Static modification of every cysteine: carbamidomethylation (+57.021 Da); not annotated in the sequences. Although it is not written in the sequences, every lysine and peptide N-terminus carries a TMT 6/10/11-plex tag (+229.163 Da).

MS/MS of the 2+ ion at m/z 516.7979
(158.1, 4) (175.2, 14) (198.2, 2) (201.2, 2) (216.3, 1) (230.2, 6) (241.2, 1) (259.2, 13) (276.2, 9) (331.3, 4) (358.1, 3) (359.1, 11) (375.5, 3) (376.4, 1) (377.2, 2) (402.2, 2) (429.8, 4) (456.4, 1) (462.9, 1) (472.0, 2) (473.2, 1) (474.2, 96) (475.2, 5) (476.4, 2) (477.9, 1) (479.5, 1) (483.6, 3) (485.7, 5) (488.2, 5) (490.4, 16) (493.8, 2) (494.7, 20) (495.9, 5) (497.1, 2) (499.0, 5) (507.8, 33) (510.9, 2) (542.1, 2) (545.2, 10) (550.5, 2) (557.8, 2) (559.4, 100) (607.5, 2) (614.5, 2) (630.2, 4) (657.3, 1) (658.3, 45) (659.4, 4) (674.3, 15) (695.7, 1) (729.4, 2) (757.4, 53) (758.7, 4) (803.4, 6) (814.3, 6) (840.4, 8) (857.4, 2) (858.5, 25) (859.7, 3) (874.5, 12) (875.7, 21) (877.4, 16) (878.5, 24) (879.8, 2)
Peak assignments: y1 at 175.2, y2 at 276.2, y4 at 488.2, y5 at 559.4, y6 at 674.3, b1 at 359.1, b2 at 474.2, b3 at 545.2, b4 at 658.3, b5 at 757.4, b6 at 858.5, y1-NH3 at 158.1, y3-NH3 at 358.1, b6-H2O at 840.4, a1 at 331.3, a5 at 729.4, p-H2O++ at 507.8, b2 iso1 at 475.2, b4 iso1 at 659.4, b6 iso1 at 859.7
Leading candidate: EDALVTR [0.99]
Theoretical neutral mass: 1031.5814 Da
Error: -0.2 ppm
Backbone bonds with an ion: 6 of 6
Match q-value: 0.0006
Source protein: rRNA 2'-O-methyltransferase fibrillarin (PAPYR_3237, A0ABQ8UQ75)
Location: 90-96
Protein's organism: Paratrimastix pyriformis
Order not shown by the fragments: none

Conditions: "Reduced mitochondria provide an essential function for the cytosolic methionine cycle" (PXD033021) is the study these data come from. The sample originates from Paratrimastix pyriformis. Conditions of this sample: material: cells; tmt channels: differential centrifugation subcellular fractions (LOPIT). Proteolysis was carried out with trypsin. The measurements used Orbitrap Fusion as the mass spectrometer and CID for fragmentation. The fragment scans are low resolution (about ±0.5 m/z).